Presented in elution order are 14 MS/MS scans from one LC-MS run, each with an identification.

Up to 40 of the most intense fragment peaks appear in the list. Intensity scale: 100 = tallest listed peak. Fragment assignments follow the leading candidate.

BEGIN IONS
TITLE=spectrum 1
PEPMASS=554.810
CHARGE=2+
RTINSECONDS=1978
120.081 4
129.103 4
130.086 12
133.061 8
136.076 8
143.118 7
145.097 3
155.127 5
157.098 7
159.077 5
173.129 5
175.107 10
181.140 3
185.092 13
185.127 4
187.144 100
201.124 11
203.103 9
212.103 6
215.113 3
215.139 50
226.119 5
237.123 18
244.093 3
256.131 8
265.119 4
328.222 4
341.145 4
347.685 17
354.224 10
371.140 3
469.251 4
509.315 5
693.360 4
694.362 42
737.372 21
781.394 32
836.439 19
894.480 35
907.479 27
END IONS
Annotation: 155.127: y1; 157.098: internal SP-CO; 173.129: internal LS-CO; 185.092: internal SP; 187.144: a2; 201.124: internal LS; 215.139: b2; 226.119: internal PQ; 244.093: internal QD; 328.222: b3; 341.145: internal PQD; 347.685: y7(2+); 354.224: y4; 469.251: y5; 694.362: y7; 781.394: y8; 894.480: y9
Plausible peptides:
1) TLLSPQDGAAK(+8.01) - 0.99
Bond coverage: 6 of 10 | Residues the ladder does not order: T1-L2, P5-Q6, G8-A10

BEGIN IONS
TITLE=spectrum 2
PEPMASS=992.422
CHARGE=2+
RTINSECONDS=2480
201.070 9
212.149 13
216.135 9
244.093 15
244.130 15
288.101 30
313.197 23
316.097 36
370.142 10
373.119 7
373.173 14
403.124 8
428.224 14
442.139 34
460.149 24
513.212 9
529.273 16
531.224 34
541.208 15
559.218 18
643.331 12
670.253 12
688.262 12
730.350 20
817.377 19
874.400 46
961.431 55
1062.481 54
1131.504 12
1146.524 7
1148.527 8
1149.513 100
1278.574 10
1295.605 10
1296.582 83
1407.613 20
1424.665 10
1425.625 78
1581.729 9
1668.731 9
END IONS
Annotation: 212.149: y2; 244.130: internal SGV; 288.101: a2; 313.197: y3; 316.097: b2; 373.119: internal C[+125.0477]SG; 373.173: internal SGVE; 403.124: b3; 428.224: y4; 442.139: b4-H2O; 460.149: b4; 529.273: y5; 531.224: a5; 541.208: b5-H2O; 559.218: b5; 670.253: b6-H2O; 688.262: b6; 730.350: y7; 817.377: y8; 874.400: y9; 961.431: y10; 1062.481: y11; 1131.504: y12-H2O; 1149.513: y12; 1278.574: y13-H2O; 1296.582: y13; 1407.613: y14-H2O; 1425.625: y14
Plausible peptides:
1) SC[+125.0477]SGVEFSTSGSSNTDTGK[+8.0142] - 0.90

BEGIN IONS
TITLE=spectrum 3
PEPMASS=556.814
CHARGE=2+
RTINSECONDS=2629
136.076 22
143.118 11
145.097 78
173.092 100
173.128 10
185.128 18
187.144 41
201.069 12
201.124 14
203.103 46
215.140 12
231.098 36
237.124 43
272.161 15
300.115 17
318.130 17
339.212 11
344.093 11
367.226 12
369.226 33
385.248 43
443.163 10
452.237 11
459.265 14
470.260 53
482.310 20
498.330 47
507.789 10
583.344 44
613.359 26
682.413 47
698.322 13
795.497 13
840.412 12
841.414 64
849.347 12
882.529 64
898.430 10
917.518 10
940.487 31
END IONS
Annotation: 185.128: y1; 203.103: a2; 231.098: b2; 318.130: b3; 470.260: y4; 583.344: y5; 682.413: y6; 795.497: y7; 882.529: y8
Plausible peptides:
1) TESLVIPSTR(+10.01) - 0.99
Bond coverage: 6 of 9 | Residues the ladder does not order: T1-E2, P7-T9

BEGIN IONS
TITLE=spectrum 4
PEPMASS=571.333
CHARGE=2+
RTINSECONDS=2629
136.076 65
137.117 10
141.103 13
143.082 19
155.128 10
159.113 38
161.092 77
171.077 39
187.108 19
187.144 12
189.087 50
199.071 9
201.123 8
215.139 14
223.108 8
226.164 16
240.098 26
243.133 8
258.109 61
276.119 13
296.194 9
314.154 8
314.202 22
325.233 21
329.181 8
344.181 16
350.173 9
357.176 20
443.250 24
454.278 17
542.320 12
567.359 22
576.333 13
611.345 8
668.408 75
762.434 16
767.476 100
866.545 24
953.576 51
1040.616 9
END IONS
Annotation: 137.117: y1-H2O; 155.128: y1; 159.113: internal SV-CO; 161.092: a2; 171.077: b2-H2O; 187.108: internal SV; 187.144: internal TL-CO; 189.087: b2; 201.123: internal VT; 215.139: internal TL; 226.164: y2; 243.133: internal LE; 258.109: b3-H2O; 276.119: b3; 325.233: y3; 344.181: internal TLE; 357.176: b4-H2O; 443.250: internal VTLE; 454.278: y4; 567.359: y5; 668.408: y6; 767.476: y7; 866.545: y8; 953.576: y9; 1040.616: y10
Plausible peptides:
1) TSSVVTLEVAK(+8.01) - 0.99
Bond coverage: 10 of 10 | Residues the ladder does not order: none

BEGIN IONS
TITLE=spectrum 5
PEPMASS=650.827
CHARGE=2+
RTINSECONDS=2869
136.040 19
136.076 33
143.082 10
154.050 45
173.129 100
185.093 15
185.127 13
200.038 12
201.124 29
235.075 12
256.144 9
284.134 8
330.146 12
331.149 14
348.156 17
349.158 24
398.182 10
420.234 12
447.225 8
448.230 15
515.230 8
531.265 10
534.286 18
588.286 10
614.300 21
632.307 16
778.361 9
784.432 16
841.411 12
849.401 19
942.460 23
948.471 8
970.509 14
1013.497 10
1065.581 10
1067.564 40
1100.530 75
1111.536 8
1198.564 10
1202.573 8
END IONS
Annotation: 173.129: a2; 185.127: y1; 201.124: b2; 841.411: y6; 942.460: y7; 1013.497: y8; 1100.530: y9
Plausible peptides:
1) TVSATC[+125.0477]TDVLR[+10.0083] - 0.85

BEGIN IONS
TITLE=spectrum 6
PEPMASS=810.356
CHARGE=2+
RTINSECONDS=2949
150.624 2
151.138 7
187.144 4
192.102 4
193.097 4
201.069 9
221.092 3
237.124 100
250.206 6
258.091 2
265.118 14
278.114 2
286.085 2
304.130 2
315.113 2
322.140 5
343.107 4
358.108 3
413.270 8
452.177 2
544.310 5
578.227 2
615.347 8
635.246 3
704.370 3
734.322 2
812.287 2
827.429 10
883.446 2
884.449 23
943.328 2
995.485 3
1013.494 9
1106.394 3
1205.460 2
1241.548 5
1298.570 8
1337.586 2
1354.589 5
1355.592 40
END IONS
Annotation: 151.138: y1; 193.097: internal YG-CO; 221.092: internal YG; 237.124: a2; 250.206: y2; 258.091: internal GC[+125.0477]-CO; 265.118: b2; 278.114: internal YGG; 286.085: internal GC[+125.0477]; 304.130: b3-H2O; 322.140: b3; 343.107: internal GGC[+125.0477]; 358.108: internal C[+125.0477]E; 413.270: y3; 544.310: y4; 578.227: internal PDAMY; 615.347: y5; 827.429: y7; 884.449: y8; 995.485: y9-H2O; 1013.494: y9; 1241.548: y10; 1298.570: y11; 1337.586: y12-H2O; 1355.592: y12
Plausible peptides:
1) TYGGC[+125.0477]EGPDAMYVK[+4.0251] - 0.90

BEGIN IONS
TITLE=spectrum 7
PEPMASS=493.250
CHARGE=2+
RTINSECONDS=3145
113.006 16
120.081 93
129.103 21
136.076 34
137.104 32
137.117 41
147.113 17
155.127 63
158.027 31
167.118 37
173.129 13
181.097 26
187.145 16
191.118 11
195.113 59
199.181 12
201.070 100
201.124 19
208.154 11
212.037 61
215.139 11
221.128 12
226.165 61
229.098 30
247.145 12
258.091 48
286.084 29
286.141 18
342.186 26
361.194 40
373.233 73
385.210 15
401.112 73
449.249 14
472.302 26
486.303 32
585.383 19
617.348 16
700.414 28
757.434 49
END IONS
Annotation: 120.081: imm. F; 137.117: y1-H2O; 155.127: y1; 201.070: a1; 208.154: y2-H2O; 226.165: y2; 247.145: internal VF; 258.091: a2; 286.084: b2; 286.141: internal GDL; 373.233: y3; 385.210: internal GDLV; 401.112: b3; 472.302: y4; 585.383: y5; 700.414: y6; 757.434: y7
Plausible peptides:
1) C[+125.0477]GDLVFAK[+8.0142] - 0.90

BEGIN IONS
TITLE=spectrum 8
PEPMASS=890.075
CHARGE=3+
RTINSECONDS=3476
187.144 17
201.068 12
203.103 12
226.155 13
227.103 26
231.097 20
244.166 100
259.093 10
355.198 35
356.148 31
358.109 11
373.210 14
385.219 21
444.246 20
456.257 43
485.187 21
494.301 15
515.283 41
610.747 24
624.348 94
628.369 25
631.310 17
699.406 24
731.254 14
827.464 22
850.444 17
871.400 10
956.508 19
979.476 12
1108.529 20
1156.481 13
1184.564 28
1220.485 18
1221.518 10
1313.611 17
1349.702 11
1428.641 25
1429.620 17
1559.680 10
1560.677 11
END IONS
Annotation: 226.155: y2-H2O; 227.103: internal PE; 231.097: internal EE-CO; 244.166: y2; 259.093: internal EE; 355.198: y3-H2O; 356.148: internal PEE; 358.109: internal EC[+125.0477]; 373.210: y3; 385.219: b3; 444.246: y4; 456.257: b4; 485.187: internal PEEE; 515.283: y5; 624.348: b6; 628.369: y6; 699.406: y7; 731.254: internal PEEEMD; 827.464: y8; 850.444: b8; 956.508: y9; 1108.529: b10; 1184.564: y10; 1313.611: y11; 1428.641: y12; 1559.680: y13; 1560.677: y13 13C
Plausible peptides:
1) K[+114.0429]AAAPAPEEEMDEC[+125.0477]EQALAAEPK selected as M+1 - 0.90

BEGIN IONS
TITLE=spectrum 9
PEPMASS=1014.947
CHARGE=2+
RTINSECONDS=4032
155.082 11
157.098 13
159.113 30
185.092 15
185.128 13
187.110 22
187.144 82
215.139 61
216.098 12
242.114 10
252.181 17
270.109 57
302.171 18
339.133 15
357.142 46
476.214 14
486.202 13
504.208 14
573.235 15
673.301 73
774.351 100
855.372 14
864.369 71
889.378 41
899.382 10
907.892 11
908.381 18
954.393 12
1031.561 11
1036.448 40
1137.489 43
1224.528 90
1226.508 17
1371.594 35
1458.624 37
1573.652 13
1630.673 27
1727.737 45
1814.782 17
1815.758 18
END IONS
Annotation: 155.082: internal PG; 157.098: internal SP-CO; 185.092: internal SP; 185.128: y1; 187.144: a2; 215.139: b2; 242.114: internal SPG; 270.109: internal PGD; 302.171: b3; 357.142: internal SPGD; 504.208: internal PGDSF; 673.301: y4; 774.351: y5; 864.369: y14(2+); 889.378: y6; 907.892: y15(2+); 1036.448: y7; 1137.489: y8; 1224.528: y9; 1371.594: y10; 1458.624: y11; 1573.652: y12; 1630.673: y13; 1727.737: y14
Plausible peptides:
1) TLSPGDSFSTFDTPYC[+125.0477]R[+10.0083] - 0.90

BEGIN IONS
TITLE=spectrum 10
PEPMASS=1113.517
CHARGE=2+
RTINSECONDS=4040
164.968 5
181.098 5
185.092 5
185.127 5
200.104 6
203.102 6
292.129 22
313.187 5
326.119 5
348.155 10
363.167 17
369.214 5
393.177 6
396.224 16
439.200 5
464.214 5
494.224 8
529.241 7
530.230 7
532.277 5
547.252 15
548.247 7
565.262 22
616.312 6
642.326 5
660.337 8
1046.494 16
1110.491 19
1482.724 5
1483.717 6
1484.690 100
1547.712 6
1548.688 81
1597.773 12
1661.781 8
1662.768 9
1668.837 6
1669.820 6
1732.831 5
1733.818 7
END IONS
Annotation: 185.092: b2-H2O; 185.127: y1; 200.104: internal QA; 203.102: b2; 292.129: internal YQ; 313.187: internal QAL; 326.119: internal PC[+125.0477]; 348.155: b3-H2O; 363.167: internal YQA; 393.177: internal TYQ; 396.224: y3; 439.200: internal LPC[+125.0477]; 464.214: internal TYQA; 494.224: b4; 547.252: b5-H2O; 565.262: b5; 616.312: y5; 660.337: b6-H2O; 1046.494: y9-CH4SO; 1110.491: y9; 1484.690: y12-CH4SO; 1548.688: y12; 1597.773: y13-CH4SO; 1661.781: y13
Plausible peptides:
1) TTYQALPC[+125.0477]LPSM[+15.9949]YGYPNR[+10.0083] - 0.90

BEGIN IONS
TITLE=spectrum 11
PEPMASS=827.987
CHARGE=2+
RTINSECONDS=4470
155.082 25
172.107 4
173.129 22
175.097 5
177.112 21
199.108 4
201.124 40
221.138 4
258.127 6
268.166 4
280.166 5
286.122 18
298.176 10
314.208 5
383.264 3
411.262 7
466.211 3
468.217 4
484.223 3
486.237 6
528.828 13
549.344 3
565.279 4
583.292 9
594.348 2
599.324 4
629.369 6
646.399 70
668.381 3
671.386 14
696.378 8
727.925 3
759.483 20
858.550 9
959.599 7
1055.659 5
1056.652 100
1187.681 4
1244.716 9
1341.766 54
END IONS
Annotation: 155.082: internal PG; 173.129: a2; 199.108: internal PT; 201.124: b2; 268.166: internal IPG; 280.166: internal PTV-H2O; 286.122: internal PGM; 298.176: internal PTV; 314.208: b3; 383.264: a4; 411.262: b4; 484.223: internal PGMPT; 528.828: y10(2+); 549.344: y5; 583.292: internal PGMPTV; 594.348: y11(2+); 599.324: b6; 629.369: y6-NH3; 646.399: y6; 668.381: a7; 671.386: y13(2+); 696.378: b7; 727.925: y14(2+); 759.483: y7; 858.550: y8; 959.599: y9; 1056.652: y10; 1187.681: y11; 1244.716: y12; 1341.766: y13
Plausible peptides:
1) TVIPGMPTVIPPGLTR(+6.02) - 0.99
Bond coverage: 10 of 15 | Residues the ladder does not order: T1-V2, P12-R16

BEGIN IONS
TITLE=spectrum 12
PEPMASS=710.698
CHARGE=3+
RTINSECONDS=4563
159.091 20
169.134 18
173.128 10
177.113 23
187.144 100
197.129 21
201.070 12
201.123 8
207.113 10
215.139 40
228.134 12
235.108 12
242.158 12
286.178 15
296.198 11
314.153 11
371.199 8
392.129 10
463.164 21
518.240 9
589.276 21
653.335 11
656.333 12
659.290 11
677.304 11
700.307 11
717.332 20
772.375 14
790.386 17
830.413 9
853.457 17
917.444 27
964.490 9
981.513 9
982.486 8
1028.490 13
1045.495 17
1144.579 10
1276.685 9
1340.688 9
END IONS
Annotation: 173.128: internal SL-CO; 187.144: a2; 197.129: b2-H2O; 201.123: internal SL; 207.113: internal AY-CO; 215.139: b2; 228.134: internal VQ; 235.108: internal AY; 242.158: y2; 286.178: b3; 296.198: internal PVV; 371.199: y3; 392.129: internal YC[+125.0477]; 463.164: internal AYC[+125.0477]; 518.240: y4; 589.276: y5; 653.335: y6-CH4SO; 659.290: b5-H2O; 677.304: b5; 700.307: y6-NH3; 717.332: y6; 772.375: b6-H2O; 790.386: b6; 830.413: y7; 917.444: y8; 981.513: y9-CH4SO; 1028.490: y9-NH3; 1045.495: y9; 1144.579: y10; 1340.688: y12
Plausible peptides:
1) TLAYC[+125.0477]IPVVQSLQAM[+15.9949]ESK[+8.0142] - 0.90

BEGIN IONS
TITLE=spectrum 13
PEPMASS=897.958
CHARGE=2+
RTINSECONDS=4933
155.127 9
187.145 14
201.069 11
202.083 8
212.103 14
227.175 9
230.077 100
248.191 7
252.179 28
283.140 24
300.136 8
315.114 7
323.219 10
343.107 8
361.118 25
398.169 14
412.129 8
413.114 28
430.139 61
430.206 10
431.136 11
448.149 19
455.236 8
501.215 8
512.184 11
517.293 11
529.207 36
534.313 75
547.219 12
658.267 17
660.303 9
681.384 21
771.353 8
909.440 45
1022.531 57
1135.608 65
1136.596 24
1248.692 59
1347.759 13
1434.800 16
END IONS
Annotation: 155.127: y1; 202.083: a2; 212.103: internal PN; 227.175: internal IL; 230.077: b2; 252.179: y2; 283.140: internal PNA; 323.219: y3; 343.107: b3-H2O; 361.118: b3; 430.139: b4-H2O; 430.206: internal FPNA; 448.149: b4; 455.236: internal LIC[+125.0477]; 529.207: b5-H2O; 534.313: y5; 547.219: b5; 660.303: b6; 681.384: y6; 909.440: y7; 1022.531: y8; 1135.608: y9; 1248.692: y10; 1347.759: y11; 1434.800: y12
Plausible peptides:
1) DNMSVILIC[+125.0477]FPNAPK[+8.0142] - 0.90

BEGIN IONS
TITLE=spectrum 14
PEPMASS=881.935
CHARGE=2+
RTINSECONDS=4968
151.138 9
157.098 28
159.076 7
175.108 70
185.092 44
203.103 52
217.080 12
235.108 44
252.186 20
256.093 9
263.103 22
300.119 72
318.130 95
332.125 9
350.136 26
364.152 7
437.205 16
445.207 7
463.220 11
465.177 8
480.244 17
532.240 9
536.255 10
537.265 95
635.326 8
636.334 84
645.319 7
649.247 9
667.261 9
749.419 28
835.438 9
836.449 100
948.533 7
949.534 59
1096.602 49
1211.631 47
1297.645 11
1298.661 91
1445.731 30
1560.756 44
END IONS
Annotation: 151.138: y1; 157.098: internal VG; 175.108: a2; 185.092: b2-H2O; 203.103: b2; 217.080: internal TD; 235.108: internal FS; 252.186: y2; 263.103: internal DF; 300.119: b3-H2O; 318.130: b3; 332.125: internal DFS-H2O; 350.136: internal DFS; 364.152: internal TDF; 463.220: y3-NH3; 480.244: y3; 537.265: y4; 636.334: y5; 649.247: b6-H2O; 667.261: b6; 749.419: y6; 836.449: y7; 949.534: y8; 1096.602: y9; 1211.631: y10; 1298.661: y11; 1445.731: y12; 1560.756: y13
Plausible peptides:
1) TTDFSDFLSIVGC[+125.0477]TK[+4.0251] - 0.90

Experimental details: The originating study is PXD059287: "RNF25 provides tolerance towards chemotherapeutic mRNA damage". Sample origin: Homo sapiens. Sample conditions: strain: HAP1; material: cells; dose: 5 µM; time: 4 hours; extract: diGly (ubiquitin remnant) peptide enrichment. The peptides result from digestion with trypsin. Data were collected with HCD fragmentation on Q Exactive Plus.